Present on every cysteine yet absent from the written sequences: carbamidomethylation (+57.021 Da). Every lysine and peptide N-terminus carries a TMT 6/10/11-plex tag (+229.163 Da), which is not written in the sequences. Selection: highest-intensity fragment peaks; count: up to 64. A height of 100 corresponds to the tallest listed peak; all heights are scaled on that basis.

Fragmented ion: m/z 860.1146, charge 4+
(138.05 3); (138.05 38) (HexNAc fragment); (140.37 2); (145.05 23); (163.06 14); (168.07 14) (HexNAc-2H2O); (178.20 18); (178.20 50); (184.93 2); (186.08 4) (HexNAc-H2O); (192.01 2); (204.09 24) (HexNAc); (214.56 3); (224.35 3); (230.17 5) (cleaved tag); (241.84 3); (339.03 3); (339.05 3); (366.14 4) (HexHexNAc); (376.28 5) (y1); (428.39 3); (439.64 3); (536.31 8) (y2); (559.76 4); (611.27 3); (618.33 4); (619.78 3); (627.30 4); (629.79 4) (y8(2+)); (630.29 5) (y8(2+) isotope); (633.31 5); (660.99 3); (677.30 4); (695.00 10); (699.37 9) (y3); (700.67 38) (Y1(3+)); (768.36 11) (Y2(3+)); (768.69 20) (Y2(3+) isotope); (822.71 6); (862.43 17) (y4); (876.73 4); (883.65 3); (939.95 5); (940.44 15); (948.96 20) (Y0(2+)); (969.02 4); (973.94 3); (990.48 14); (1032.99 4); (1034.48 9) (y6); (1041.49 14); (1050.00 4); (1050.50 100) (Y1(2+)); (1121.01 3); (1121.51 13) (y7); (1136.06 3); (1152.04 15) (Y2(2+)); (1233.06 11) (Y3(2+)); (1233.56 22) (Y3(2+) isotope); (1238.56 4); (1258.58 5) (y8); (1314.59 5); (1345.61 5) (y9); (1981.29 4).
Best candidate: AN[Glycan:HexNAc2Hex7]HSHSGDYYCK
How sure: 90%
Modified residues: an N-glycan of composition HexNAc2Hex7 on N2 | Formula: C134[13C]8H219N23[15N]2O70S | Calculated monoisotopic mass: 3436.4275 Da | Explained intensity: 60% | Precursor neutral mass: 3436.429 Da | Order taken from the database: A1-H3, G7-D8

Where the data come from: Sample source (organism): Mus musculus. Recorded for this sample: run type: fraction series; material: liver; genotype: Hlcs floxed; time: 24 h fasted; tmt mix: eGFP-injected control and iCre-injected Hlcs liver knockout; fraction: 17. Proteins were proteolysed with trypsin. The measurements used Orbitrap Fusion Lumos as the mass spectrometer and HCD for fragmentation.